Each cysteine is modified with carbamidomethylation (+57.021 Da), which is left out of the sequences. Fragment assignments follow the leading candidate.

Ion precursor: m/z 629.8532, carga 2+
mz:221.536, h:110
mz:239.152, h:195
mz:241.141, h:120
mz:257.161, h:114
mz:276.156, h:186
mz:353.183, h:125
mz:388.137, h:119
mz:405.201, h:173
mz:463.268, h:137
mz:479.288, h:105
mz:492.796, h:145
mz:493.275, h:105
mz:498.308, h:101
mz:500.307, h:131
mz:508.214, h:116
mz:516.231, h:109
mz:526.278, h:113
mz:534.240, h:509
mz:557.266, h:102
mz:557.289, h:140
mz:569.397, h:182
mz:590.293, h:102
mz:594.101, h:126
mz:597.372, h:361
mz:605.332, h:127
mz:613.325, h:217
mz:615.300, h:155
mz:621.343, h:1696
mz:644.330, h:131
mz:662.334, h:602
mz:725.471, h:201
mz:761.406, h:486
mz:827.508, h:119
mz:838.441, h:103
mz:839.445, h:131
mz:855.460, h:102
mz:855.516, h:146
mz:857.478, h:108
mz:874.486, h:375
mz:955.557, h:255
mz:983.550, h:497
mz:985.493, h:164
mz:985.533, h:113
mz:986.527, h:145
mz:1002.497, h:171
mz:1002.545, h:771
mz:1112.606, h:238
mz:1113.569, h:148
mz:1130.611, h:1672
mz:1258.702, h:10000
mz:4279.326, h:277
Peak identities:
| m/z | ion |
|---|---|
| 276.156 | y2 +EK |
| 405.201 | y3 +E |
| 761.406 | y6 +IKD |
| 874.486 | y7 +L |
| 1002.545 | y8 +Q |
| 1130.611 | y9 +Q |
| 257.161 | b2 +KQ |
| 498.308 | b4 +QL |
| 983.550 | b8 |
| 1112.606 | b9 +E |
| 857.478 | y7-NH3 |
| 985.533 | y8-NH3 |
| 1113.569 | y9-NH3 |
| 557.289 | y9-NH3^2+ |
| 239.152 | b2-H2O |
| 955.557 | a8 |
| 621.343 | precursor-NH3^2+ |
| 1258.702 | precursor |
Sequence: KQQLIKDEEK - very strong, 99%
Monoisotopic mass: 1257.6929 Da
Precursor mass error: -0.8 ppm
Bonds covered: 7 of 9
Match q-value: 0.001
Order not shown by the fragments: I5-D7

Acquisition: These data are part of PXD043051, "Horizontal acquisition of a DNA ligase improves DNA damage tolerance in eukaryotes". organism=Adineta vaga. The sample: material: whole animal soluble protein extract. Proteolytic enzyme: trypsin. Measured on timsTOF Pro.